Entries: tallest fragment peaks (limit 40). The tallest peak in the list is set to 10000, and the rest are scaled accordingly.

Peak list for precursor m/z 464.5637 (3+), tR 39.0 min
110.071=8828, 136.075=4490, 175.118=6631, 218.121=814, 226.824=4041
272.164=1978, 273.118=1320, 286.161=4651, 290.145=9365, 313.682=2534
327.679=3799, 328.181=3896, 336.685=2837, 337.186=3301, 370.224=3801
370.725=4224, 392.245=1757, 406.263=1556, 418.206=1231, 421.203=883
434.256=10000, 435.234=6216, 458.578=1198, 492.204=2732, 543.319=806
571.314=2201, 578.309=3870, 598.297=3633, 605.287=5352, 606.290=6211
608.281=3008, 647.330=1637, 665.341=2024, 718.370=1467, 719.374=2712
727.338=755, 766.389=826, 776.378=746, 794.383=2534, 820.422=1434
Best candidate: (+304.21)-SADSEYPYR
How sure: confident
Modified residues: a TMTpro tag on the N-terminus
Formula: C55[13C]7H91N13[15N]2O21
Calculated mass: 1390.6689 Da
Cleavages seen: 6 of 8
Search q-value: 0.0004
Observed mass: 1390.669 Da
Marked peaks:
110.071=8828 unassigned, 136.075=4490 Y immonium, 175.118=6631 y1, 218.121=814 y3(2+), 226.824=4041 unassigned
272.164=1978 unassigned, 273.118=1320 unassigned, 286.161=4651 unassigned, 290.145=9365 unassigned, 313.682=2534 unassigned
327.679=3799 unassigned, 328.181=3896 unassigned, 336.685=2837 unassigned, 337.186=3301 unassigned, 370.224=3801 unassigned
370.725=4224 unassigned, 392.245=1757 b1, 406.263=1556 unassigned, 418.206=1231 y3-NH3, 421.203=883 unassigned
434.256=10000 unassigned, 435.234=6216 y3, 458.578=1198 unassigned, 492.204=2732 y8-NH3(2+), 543.319=806 unassigned
571.314=2201 unassigned, 578.309=3870 b3, 598.297=3633 y4, 605.287=5352 unassigned, 606.290=6211 unassigned
608.281=3008 unassigned, 647.330=1637 b4-H2O, 665.341=2024 b4, 718.370=1467 unassigned, 719.374=2712 unassigned
727.338=755 y5, 766.389=826 a5, 776.378=746 b5-H2O, 794.383=2534 b5, 820.422=1434 unassigned

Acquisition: Protease for the digest: trypsin. The spectra were recorded on Orbitrap Fusion Lumos.